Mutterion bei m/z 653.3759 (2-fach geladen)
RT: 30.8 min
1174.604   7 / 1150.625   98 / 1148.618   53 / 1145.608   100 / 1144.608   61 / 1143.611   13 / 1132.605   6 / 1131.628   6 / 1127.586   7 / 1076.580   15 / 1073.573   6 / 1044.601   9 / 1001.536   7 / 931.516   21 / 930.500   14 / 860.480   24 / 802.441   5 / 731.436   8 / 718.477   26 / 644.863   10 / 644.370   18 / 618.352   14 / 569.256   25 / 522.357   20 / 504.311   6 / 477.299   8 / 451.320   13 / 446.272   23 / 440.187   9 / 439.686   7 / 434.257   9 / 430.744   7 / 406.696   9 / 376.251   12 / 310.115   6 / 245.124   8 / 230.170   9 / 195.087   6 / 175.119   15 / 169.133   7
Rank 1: (tmtpro)-AQNLEAISR
Conf.: secure
Mods: a TMTpro tag on the N-terminus; Chemical formula: C49[13C]7H97N15[15N]2O18; Theoretical neutral mass: 1304.7373 Da; Explained intensity: 27%; Bond coverage: 8 of 8; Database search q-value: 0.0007; Protein: Cyclin-Y-like protein 1 (Ccnyl1, D3YUJ3); Residues: 325-333; Taxon: Mus musculus; Residues the ladder does not order: none
Fragment ions: y1 (175.119), y4 (446.272), y7 (802.441), y8 (930.500), b1 (376.251), b2 (504.311), b3 (618.352), b4 (731.436), b5 (860.480), b6 (931.516), b7 (1044.601), b8 (1131.628), y2-17 (245.124), parent-18(2+) (644.370), parent-17(2+) (644.863)

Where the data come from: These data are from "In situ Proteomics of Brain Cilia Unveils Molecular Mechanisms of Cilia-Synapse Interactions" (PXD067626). The biological material was derived from Mus musculus. Sample conditions: extract: streptavidin-enriched biotinylated proteins; fraction: fraction 4. Proteins were subjected to digestion with trypsin. Fragmentation mode: HCD.